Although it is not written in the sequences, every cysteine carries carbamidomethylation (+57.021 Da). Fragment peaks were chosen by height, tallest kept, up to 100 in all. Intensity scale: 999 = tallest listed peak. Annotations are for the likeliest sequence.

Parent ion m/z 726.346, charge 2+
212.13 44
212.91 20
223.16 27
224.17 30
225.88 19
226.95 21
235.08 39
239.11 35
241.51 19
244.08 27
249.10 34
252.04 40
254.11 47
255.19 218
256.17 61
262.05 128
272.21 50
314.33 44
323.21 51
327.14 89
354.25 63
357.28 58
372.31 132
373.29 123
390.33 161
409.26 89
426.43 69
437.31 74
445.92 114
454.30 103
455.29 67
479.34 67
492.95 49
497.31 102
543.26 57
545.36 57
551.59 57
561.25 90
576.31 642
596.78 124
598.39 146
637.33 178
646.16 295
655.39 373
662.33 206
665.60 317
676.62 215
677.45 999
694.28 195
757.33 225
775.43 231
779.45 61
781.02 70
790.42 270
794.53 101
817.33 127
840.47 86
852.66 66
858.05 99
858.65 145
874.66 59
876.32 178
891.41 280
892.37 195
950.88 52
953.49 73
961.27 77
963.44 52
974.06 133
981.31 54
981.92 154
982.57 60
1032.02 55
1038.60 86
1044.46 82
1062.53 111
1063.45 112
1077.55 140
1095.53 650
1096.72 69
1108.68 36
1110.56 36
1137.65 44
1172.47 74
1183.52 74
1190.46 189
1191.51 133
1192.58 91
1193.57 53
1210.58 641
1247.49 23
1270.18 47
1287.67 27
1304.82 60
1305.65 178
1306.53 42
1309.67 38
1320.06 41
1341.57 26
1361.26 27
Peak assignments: y2 +DK at 262.05 | y3 +Q at 390.33 | y4 +W at 576.31 | y5 +T at 677.45 | y6 +L at 790.42 | y7 +T at 891.41 | y8 +M(ox) at 1038.60 | y9 +G at 1095.53 | y10 +D at 1210.58 | y11 +V at 1309.67 | y11++ at 655.39 | b4 at 357.28 | b6 +GM(ox) at 561.25 | b7 +T at 662.33 | b8 +L at 775.43 | b9 +T at 876.32 | b10 +W at 1062.53 | b11 +Q at 1190.46 | b12 +D at 1305.65 | y2-H2O at 244.08 | y3-H2O at 372.31 | y9-H2O at 1077.55 | b3-H2O at 224.17 | b6-H2O at 543.26 | b8-H2O at 757.33 | b10-H2O at 1044.46 | b12-H2O at 1287.67 | y7 M+1 at 892.37 | y9 M+1 at 1096.72 | b11 M+1 at 1191.51 | b12 M+1 at 1306.53
Peptide: AAVDGM(ox)TLTWQDK
Confidence: almost certain
Elemental formula: C62H98N16O22S
Backbone bonds with an ion: 11 of 12
Species: Bacillus subtilis
Observed mass: 1450.677 Da

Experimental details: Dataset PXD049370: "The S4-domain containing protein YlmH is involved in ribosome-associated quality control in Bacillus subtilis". Sample species: Bacillus subtilis subsp. subtilis str. 168. Conditions of this sample: strain: 168; material: cells; medium: LB; extract: anti-FLAG affinity pull-down, in-gel tryptic digest. The protease here was trypsin. The instrument in this experiment was Q Exactive Plus. Low-resolution MS/MS; allow 0.5 m/z on fragment masses.